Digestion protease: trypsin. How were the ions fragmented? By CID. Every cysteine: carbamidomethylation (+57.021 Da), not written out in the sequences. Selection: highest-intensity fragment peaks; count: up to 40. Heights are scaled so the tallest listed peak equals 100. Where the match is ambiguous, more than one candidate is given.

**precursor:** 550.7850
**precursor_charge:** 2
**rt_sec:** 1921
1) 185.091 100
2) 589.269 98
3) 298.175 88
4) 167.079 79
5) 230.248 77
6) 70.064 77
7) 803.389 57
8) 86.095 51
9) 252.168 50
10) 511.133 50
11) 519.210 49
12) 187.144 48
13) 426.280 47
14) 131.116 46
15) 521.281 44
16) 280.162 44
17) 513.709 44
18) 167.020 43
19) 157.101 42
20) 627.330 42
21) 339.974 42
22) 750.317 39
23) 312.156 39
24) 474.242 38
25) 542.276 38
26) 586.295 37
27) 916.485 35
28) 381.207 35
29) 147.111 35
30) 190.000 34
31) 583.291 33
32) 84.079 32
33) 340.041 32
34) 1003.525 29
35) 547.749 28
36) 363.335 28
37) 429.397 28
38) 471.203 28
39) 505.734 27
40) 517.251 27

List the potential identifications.
PSITLDNGQR [90%]

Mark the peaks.
P immonium = 70.064 | L/I immonium = 86.095 | b2-H2O = 167.079 | b2 = 185.091 | b3-H2O = 280.162 | b3 = 298.175 | b4-H2O = 381.207 | y4 = 474.242 | prec-NH3^2+ = 542.276 | y5 = 589.269 | b6 = 627.330 | y7 = 803.389 | y8 = 916.485 | y9 = 1003.525